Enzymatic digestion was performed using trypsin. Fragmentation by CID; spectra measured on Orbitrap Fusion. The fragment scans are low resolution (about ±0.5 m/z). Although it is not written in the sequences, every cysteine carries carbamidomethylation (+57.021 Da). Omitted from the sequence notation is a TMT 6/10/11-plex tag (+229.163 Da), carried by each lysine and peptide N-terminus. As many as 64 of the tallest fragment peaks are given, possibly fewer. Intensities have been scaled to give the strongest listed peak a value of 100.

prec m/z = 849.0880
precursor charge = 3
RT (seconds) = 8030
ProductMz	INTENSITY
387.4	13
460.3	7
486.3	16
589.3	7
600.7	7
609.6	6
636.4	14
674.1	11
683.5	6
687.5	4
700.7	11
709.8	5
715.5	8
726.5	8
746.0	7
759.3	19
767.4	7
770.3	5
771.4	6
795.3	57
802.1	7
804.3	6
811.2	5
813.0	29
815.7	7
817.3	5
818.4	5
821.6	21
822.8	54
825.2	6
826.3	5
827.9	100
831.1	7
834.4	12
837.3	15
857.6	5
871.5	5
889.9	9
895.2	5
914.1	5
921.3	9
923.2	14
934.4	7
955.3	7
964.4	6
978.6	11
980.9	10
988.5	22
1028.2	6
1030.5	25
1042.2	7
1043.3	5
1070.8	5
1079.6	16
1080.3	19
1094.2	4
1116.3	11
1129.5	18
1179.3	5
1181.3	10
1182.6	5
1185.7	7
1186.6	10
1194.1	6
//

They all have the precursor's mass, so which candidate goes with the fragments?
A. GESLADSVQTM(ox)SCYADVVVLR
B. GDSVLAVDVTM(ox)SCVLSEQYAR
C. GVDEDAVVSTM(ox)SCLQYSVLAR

GESLADSVQTM(ox)SCYADVVVLR (A).

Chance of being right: 0.99
Fragment assignments:
387.4: y3 +VLR
486.3: y4 +V
771.4: y7 +ADV
934.4: y8 +Y
715.5: y12 2+
687.5: b5
988.5: b8 +DSV
726.5: b12 2+
923.2: b15 2+ +CYA
980.9: b16 2+ +D
1030.5: b17 2+ +V
1080.3: b18 2+ +V
1129.5: b19 2+ +V
871.5: b7-H2O
674.1: b11-H2O 2+